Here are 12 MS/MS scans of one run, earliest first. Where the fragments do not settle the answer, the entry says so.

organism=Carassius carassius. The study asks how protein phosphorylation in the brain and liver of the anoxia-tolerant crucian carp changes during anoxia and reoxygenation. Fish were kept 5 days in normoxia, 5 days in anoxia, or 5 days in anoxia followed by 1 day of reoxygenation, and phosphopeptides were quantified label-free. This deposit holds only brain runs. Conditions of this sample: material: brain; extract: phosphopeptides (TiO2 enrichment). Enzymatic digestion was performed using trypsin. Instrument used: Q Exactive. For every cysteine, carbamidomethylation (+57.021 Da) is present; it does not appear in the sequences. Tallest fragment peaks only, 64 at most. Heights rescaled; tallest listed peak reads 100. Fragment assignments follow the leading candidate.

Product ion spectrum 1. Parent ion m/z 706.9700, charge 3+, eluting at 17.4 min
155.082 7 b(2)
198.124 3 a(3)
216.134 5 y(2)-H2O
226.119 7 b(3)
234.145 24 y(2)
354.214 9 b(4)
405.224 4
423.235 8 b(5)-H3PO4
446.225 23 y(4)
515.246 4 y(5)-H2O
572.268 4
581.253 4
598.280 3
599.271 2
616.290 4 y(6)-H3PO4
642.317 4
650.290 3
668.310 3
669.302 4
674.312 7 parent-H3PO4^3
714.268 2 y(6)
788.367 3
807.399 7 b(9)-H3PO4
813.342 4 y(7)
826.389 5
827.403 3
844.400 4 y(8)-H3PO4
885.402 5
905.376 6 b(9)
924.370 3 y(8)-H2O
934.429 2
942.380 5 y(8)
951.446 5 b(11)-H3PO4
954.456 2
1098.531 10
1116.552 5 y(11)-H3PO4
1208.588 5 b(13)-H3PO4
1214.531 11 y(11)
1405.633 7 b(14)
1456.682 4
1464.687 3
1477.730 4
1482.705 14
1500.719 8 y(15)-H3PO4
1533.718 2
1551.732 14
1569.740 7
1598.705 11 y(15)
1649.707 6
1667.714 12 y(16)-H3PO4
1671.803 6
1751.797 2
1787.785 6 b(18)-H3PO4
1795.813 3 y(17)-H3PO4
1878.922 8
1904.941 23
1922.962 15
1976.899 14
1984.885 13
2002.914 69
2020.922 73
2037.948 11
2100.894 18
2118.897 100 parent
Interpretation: GPAKS[Phospho]PTAN[Deamidated]GSKEVT[Phospho]SPDSK - 90%
Formula: C81H137N23O39P2
Mass error: -1.8 ppm
Bonds covered: 10 of 19

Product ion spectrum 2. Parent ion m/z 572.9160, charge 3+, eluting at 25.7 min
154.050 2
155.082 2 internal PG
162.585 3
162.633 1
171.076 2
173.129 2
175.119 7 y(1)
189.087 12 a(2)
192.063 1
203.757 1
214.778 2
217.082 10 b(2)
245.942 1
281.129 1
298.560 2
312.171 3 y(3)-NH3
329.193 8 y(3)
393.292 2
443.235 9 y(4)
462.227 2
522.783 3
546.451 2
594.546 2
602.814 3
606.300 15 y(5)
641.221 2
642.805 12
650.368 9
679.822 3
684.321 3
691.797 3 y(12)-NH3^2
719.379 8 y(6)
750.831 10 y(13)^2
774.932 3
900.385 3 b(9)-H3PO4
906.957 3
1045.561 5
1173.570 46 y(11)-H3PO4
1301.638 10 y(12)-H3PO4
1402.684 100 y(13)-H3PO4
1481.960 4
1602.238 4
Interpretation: SETQGS[Phospho]RGDIYNPGR - 80% / SET[Phospho]QGSRGDIYNPGR - 15%
Too few site-determining ions to place the modification firmly.

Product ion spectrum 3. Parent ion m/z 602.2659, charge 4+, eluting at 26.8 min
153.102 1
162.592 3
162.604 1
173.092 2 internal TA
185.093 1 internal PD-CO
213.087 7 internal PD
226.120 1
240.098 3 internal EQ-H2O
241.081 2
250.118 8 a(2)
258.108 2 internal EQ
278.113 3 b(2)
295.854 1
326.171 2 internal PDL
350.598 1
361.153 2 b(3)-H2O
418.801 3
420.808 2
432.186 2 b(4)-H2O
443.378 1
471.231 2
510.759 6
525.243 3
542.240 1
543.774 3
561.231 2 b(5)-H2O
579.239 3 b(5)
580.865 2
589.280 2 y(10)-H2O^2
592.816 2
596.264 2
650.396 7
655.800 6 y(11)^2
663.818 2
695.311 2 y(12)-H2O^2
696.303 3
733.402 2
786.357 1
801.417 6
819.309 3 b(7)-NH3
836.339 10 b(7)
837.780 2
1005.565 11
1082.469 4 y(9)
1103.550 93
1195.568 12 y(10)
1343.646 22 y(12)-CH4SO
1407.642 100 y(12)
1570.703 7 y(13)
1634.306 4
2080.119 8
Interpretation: NYTAEQEYPDLSQHNNHM[Oxidation]AK - 90%
Formula: C101H148N30O37S
Mass error: +0.1 ppm
Bonds covered: 7 of 19
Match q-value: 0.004

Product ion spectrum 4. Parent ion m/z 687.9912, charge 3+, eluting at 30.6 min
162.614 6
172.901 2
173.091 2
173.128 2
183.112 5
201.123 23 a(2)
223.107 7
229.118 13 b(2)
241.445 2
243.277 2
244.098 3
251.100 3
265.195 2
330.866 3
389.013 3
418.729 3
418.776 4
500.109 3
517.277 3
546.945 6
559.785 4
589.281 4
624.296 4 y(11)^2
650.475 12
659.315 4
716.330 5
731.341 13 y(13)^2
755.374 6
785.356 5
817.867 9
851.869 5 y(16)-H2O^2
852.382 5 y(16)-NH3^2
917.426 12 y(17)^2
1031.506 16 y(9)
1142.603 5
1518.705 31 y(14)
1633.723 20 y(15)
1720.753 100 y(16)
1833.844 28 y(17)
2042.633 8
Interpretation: EVISN[Deamidated]GVDESPTKDEASQR - 85% / something unlisted - 15%
Formula: C83H136N24O37
Mass error: +0.9 ppm
Bonds covered: 7 of 18
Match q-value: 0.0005

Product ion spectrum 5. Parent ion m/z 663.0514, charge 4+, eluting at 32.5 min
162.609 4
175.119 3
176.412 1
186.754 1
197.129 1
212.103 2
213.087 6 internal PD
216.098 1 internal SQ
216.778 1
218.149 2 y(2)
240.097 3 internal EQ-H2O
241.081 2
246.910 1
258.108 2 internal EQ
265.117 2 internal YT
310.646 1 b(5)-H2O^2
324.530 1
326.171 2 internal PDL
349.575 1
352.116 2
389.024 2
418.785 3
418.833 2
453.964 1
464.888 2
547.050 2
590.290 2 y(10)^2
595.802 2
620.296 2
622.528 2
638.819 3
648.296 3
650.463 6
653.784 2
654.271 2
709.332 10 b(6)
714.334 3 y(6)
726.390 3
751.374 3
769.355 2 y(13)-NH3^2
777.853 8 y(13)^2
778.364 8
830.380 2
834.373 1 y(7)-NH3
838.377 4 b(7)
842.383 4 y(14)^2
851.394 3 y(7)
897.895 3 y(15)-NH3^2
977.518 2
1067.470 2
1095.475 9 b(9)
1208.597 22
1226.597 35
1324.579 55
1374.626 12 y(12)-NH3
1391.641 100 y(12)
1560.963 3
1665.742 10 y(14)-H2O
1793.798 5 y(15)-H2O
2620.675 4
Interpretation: KMNYTAEQEYPDLSQHNNHMAK - 90%
Formula: C112H169N33O38S2
Mass error: +0.7 ppm
Bonds covered: 9 of 21
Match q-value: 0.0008

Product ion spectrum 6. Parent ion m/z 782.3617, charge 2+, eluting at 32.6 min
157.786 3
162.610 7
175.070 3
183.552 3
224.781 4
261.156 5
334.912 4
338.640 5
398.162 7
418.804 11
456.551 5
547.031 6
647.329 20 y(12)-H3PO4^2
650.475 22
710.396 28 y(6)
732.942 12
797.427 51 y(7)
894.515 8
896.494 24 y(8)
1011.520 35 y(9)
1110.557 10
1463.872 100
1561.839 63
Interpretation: TANS[Phospho]VDVSPVTTHR - 85% / T[Phospho]ANSVDVSPVTTHR - 5%
Too few site-determining ions to place the modification firmly.
Formula: C61H103N20O26P
Mass error: -0.1 ppm
Bonds covered: 4 of 13

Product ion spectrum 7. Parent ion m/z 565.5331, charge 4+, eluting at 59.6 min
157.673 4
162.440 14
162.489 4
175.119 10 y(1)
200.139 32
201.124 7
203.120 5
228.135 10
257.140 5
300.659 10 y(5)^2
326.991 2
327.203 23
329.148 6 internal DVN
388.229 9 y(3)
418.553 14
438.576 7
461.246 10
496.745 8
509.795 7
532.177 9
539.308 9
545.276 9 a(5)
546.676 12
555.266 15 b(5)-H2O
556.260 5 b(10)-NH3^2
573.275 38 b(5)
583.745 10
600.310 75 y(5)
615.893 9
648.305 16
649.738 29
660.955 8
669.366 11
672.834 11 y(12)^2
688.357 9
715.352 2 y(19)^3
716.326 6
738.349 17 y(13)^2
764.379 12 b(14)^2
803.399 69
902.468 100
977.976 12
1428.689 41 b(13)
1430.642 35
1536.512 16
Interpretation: NRSNTPIMVDGKDVMPDVNR picked at isotope +1 - 90%
Formula: C92H156N30O32S2
Bonds covered: 9 of 19
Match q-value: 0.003

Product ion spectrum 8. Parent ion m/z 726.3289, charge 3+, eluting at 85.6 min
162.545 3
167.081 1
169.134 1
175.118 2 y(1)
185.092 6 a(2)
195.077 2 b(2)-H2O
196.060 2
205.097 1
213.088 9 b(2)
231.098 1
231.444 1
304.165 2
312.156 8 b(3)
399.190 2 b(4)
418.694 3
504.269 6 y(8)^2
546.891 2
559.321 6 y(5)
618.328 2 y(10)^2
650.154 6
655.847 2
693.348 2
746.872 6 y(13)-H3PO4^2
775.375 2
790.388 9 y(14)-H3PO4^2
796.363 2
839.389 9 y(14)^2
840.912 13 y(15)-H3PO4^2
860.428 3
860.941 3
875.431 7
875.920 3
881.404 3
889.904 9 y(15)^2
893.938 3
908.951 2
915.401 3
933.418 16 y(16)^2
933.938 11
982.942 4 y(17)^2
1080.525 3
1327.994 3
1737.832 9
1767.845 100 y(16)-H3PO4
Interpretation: DPVSTSTS[Phospho]SLDRYEPLSSR - 35% / DPVSTSTSS[Phospho]LDRYEPLSSR - 30% / DPVSTST[Phospho]SSLDRYEPLSSR - 25%
Too few site-determining ions to place the modification firmly.

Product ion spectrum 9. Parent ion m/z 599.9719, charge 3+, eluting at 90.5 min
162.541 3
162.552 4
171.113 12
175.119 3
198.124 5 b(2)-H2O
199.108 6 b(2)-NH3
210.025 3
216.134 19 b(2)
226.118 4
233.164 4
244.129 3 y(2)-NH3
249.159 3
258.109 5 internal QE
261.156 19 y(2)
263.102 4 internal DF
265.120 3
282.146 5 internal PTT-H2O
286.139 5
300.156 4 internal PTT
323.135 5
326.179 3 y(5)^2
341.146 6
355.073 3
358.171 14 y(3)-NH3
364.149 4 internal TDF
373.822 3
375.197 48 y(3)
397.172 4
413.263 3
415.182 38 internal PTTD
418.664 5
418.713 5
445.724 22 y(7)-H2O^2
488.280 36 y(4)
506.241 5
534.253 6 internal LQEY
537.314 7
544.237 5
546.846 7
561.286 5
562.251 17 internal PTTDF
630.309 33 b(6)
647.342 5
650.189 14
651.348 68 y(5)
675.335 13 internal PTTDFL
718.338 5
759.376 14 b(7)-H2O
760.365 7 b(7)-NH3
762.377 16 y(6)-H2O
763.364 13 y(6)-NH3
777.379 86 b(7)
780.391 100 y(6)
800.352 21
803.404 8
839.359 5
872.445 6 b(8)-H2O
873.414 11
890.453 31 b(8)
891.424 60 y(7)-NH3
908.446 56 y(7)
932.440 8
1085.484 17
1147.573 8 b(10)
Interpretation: SKPTTDFLQEYLNNK - 99%
Formula: C80H124N20O27
Mass error: -0.3 ppm
Bonds covered: 9 of 14
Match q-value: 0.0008

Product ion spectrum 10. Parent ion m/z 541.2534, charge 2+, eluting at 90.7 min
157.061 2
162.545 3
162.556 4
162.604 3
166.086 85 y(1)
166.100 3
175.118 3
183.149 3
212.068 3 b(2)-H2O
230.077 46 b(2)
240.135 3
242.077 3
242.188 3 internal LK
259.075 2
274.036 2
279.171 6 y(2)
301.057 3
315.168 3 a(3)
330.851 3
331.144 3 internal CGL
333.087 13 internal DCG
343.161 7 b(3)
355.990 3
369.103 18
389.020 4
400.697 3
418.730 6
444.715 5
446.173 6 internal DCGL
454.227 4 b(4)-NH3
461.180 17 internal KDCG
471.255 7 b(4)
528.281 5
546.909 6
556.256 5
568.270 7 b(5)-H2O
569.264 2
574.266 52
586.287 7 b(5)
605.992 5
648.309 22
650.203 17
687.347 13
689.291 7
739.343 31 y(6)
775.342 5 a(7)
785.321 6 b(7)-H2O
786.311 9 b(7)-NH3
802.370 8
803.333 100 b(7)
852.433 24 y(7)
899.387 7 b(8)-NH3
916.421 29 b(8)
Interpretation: NN[Deamidated]LKDCGLF - 55% / N[Deamidated]NLKDCGLF - 45%
Too few site-determining ions to place the modification firmly.

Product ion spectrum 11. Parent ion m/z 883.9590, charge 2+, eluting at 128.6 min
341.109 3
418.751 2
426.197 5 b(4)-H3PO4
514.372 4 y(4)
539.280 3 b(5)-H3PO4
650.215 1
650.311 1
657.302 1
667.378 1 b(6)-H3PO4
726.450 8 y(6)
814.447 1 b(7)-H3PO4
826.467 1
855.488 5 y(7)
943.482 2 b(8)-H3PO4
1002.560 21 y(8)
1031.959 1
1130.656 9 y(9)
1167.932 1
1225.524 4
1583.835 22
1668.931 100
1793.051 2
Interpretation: IS[Phospho]QDIKFEPDILLR - 90%
Formula: C77H128N19O26P
Mass error: +1.1 ppm
Bonds covered: 5 of 13
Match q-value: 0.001

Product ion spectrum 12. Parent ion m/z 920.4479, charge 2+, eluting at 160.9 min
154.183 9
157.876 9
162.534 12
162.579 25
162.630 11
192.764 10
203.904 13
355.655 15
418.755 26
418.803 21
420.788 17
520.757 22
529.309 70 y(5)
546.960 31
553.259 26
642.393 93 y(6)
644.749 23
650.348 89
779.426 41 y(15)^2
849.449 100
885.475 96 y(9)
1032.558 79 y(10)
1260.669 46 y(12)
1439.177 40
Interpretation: TT[Phospho]PSLDLFGADLPAVSR - 70% / T[Phospho]TPSLDLFGADLPAVSR - 15% / something unlisted - 15%
Too few site-determining ions to place the modification firmly.